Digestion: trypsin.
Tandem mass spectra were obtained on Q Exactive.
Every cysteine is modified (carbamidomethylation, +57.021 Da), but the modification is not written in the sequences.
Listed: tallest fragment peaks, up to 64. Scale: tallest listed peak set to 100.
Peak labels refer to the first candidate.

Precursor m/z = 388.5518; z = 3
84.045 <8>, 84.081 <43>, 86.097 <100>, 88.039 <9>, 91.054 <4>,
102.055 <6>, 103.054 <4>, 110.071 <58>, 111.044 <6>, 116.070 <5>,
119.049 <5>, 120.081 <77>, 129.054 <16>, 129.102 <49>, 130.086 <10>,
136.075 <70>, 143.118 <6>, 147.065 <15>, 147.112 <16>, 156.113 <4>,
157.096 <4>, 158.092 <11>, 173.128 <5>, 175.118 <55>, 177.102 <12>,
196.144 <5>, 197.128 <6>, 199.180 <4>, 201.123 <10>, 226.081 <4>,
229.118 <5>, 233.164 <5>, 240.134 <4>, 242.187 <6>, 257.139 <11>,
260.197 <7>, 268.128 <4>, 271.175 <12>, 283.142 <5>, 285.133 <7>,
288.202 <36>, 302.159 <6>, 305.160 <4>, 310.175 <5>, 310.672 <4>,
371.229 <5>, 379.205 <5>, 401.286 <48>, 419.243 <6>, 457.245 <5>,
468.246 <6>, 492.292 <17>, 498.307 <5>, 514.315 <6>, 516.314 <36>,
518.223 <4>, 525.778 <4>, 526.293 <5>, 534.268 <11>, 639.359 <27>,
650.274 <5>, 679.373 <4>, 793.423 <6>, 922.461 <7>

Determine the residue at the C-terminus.
Arginine [R].

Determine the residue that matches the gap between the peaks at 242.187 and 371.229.
Gap: 129.042 | Match: glutamate (E) | Residue mass: 129.043

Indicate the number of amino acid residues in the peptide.
Its length is 9 residues.

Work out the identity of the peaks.
175.118 y1, 288.202 y2, 401.286 y3, 516.314 y4, 679.373 y5, 793.423 y6, 922.461 y7, 525.778 y8++, 242.187 b2, 371.229 b3, 158.092 y1-NH3, 271.175 y2-NH3, 498.307 y4-H2O, 468.246 b4-NH3, 201.123 int. DL-CO, 229.118 int. DL, 84.045 immonium E-H2O, 84.081 immonium K-NH3, 86.097 immonium L/I, 88.039 immonium D, 102.055 immonium E, 136.075 immonium Y

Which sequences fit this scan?
1. LKENYDLLR (0.99)

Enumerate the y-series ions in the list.
y1, y2, y3, y4, y5, y6, y7 and y8.

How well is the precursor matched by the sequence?
Theory gives m/z 388.5522; the error is then -0.9 ppm.